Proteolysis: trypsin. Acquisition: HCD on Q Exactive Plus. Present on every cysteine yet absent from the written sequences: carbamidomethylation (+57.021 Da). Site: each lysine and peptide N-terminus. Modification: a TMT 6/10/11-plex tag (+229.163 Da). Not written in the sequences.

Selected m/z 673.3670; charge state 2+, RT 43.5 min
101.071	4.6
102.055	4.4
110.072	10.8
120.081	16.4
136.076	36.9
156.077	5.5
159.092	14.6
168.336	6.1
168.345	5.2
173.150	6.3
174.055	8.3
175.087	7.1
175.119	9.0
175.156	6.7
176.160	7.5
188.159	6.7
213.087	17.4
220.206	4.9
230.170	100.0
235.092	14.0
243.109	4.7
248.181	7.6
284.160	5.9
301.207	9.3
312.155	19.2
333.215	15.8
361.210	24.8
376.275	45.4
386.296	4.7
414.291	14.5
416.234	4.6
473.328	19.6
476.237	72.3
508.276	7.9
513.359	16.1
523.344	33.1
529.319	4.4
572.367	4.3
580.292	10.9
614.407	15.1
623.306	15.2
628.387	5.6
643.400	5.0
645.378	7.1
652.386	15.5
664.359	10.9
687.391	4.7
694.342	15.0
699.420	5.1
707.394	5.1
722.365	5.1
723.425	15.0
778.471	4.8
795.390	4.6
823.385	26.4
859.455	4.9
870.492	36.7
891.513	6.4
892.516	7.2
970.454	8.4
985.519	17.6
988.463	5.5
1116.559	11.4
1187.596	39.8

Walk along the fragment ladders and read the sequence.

The precursor m/z of 673.3670 at charge 2+ translates to a neutral mass of 1344.719 Da.

Here is the y series, read from the C-terminus and starting from water plus a proton (19.018):
y1 376.275: +357.257 = K(+229.16)
y2 523.344: +147.069 = F
y3 652.386: +129.042 = E
y4 723.425: +71.039 = A
y5 870.492: +147.067 = F
y6 985.519: +115.027 = D
The last y ion falls 360.21 short of MH+, which corresponds to M with the terminal +229.16

b series (read from the N-terminus; start 1.007, a proton):
b1 361.210: +360.203 = M with the terminal +229.16
b2 476.237: +115.027 = D
b3 623.306: +147.069 = F
b4 694.342: +71.036 = A
b5 823.385: +129.043 = E
b6 970.454: +147.069 = F
MH+ less water exceeds the last b ion by 357.26, corresponding to K(+229.16)

Spectrum assigned to MDFAEFK (calc. 1344.715 Da).

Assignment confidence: near certain, 99%
Peak labels: 230.170 [intact tag], 476.237 [b2], 376.275 [y1], 870.492 [y5], 523.344 [y2], 823.385 [b5], 361.210 [b1], 985.519 [y6], 120.081 [imm(F)], 333.215 [a1], 652.386 [y3], 623.306 [b3], 694.342 [b4], 723.425 [y4], 664.359 [p-H2O^2+], 970.454 [b6], 795.390 [a5], 102.055 [imm(E)]